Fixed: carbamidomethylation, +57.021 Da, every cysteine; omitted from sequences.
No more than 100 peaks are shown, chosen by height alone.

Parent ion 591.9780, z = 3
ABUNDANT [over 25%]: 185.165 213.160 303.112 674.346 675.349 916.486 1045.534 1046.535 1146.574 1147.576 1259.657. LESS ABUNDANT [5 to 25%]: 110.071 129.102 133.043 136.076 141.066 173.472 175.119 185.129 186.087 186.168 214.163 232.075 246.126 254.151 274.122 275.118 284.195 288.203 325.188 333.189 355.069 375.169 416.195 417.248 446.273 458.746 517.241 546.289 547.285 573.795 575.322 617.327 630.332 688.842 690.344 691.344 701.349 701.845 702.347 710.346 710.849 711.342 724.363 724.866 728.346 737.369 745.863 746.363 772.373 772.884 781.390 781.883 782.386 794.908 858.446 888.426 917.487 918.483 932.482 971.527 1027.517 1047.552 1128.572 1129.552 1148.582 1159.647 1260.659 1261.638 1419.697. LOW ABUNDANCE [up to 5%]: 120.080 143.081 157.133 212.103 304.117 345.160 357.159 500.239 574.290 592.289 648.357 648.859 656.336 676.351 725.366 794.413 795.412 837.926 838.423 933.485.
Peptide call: VLAACLTEK(gg)GAEELR - very high, 99%
Molecular formula: C74H128N22O26S
Precursor mass error: +1.7 ppm
Intensity explained: 78%
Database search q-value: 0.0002
Residues the ladder does not order: none
Marked peaks:
mz,ion
175.119,y(1)
288.203,y(2)
417.248,y(3)
546.289,y(4)
617.327,y(5)
674.346,y(6)
916.486,y(7)
458.746,y(7)^2
1045.534,y(8)
1146.574,y(9)
573.795,y(9)^2
1259.657,y(10)
630.332,y(10)^2
1419.697,y(11)
710.346,y(11)^2
745.863,y(12)^2
781.390,y(13)^2
837.926,y(14)^2
213.160,b(2)
284.195,b(3)
858.446,b(8)
656.336,y(6)-H2O
1027.517,y(8)-H2O
1128.572,y(9)-H2O
1129.552,y(9)-NH3
701.349,y(11)-H2O^2
737.369,y(12)-NH3^2
772.373,y(13)-H2O^2
185.165,a(2)
143.081,AA internal
157.133,LA-CO internal
185.129,LA internal
232.075,AC internal
246.126,CL-CO internal
274.122,CL internal
303.112,AAC internal
345.160,ACL internal
357.159,CLT-H2O internal
375.169,CLT internal
416.195,LAAC internal
133.043,C(cam) immonium
186.168,a(2) 13C
214.163,b(2) 13C
304.117,AAC internal 13C
675.349,y(6) 13C
676.351,y(6) 13C2
701.845,y(11)-H2O^2 13C
702.347,y(11)-H2O^2 13C2
710.849,y(11)^2 13C
746.363,y(12)^2 13C
838.423,y(14)^2 13C
917.487,y(7) 13C
918.483,y(7) 13C2
1046.535,y(8) 13C
1147.576,y(9) 13C
1148.582,y(9) 13C2
1260.659,y(10) 13C

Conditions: Organism(s): Mus musculus. Conditions of this sample: material: liver tissue; health: tumour-adjacent tissue. Protease for the digest: trypsin. Spectra from Orbitrap Fusion, fragmentation method HCD.